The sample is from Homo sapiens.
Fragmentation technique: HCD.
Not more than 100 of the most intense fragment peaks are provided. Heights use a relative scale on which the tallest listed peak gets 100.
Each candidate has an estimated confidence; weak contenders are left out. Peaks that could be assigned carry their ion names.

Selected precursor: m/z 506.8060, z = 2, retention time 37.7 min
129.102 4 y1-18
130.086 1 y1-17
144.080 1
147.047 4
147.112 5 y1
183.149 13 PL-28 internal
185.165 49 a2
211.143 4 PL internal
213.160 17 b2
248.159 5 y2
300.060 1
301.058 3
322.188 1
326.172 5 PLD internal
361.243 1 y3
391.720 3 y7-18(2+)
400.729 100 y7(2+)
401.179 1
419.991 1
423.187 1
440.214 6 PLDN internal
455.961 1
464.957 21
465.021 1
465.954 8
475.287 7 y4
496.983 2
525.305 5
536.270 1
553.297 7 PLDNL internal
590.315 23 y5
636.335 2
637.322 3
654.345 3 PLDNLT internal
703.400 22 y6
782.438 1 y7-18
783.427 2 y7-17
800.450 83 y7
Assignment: IVPLDNLTK
Estimated confidence: 0.99
Formula: C46H81N11O14; Monoisotopic mass: 1011.5964 Da; Error: +1.0 ppm; Matched intensity: 86%; Cleavages seen: 7 of 8; Source protein: Podocalyxin (PODXL, O00592); Protein's organism: Homo sapiens; Neutral mass: 1011.597 Da; Residues whose order the peaks leave open: I1-V2